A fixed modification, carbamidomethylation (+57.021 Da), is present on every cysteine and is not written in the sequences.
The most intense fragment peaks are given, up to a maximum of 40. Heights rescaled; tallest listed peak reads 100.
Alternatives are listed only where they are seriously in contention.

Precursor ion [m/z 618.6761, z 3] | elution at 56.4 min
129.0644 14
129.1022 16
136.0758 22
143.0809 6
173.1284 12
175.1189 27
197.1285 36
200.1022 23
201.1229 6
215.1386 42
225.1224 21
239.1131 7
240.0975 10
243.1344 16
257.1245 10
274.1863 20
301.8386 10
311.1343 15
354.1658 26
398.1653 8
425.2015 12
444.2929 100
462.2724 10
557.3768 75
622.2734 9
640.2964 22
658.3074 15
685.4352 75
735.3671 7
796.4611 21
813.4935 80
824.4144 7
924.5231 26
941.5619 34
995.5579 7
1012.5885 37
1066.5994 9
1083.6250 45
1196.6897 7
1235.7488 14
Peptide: EIEAQSIAAQQQIGLVR
P(correct): 99%
Elemental formula: C79H136N24O27
Calculated mass: 1853.0007 Da
Precursor error: +3.1 ppm
Matched intensity: 77%
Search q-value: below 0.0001
Protein: Prefoldin subunit 1 (SMACR_00480, A0A8S8ZX62)
Order not fixed by the main ion series: E1-I2, E3-S6, A9-Q10, G14-L15
Marked peaks: y4+ (444.2929); y7+ (813.4935); y5+ (557.3768); y6+ (685.4352); y10+ (1083.6250); a2+ (215.1386); y9+ (1012.5885); y1+ (175.1189); b3-H2O+ (354.1658); y8-NH3+ (924.5231); internal AQ (200.1022); b6-H2O+ (640.2964); y7-NH3+ (796.4611); b2-H2O+ (225.1224); y2+ (274.1863); b2+ (243.1344); b6+ (658.3074); b4-H2O+ (425.2015); internal SI-CO (173.1284); internal QQ (257.1245); y10-NH3+ (1066.5994); b8-H2O+ (824.4144); y9-NH3+ (995.5579); internal SI (201.1229); internal AA (143.0809)

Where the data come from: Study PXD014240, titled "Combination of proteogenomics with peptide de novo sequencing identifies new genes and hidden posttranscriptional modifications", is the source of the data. The biological material was derived from Sordaria macrospora. Sample details: strain: R19027 (wild type); genotype: wild type; genome: PRJNA391581; material: mycelium; time: 7 days; medium: BMM liquid medium; method: trypsin digestion, pH 8. The protease here was trypsin.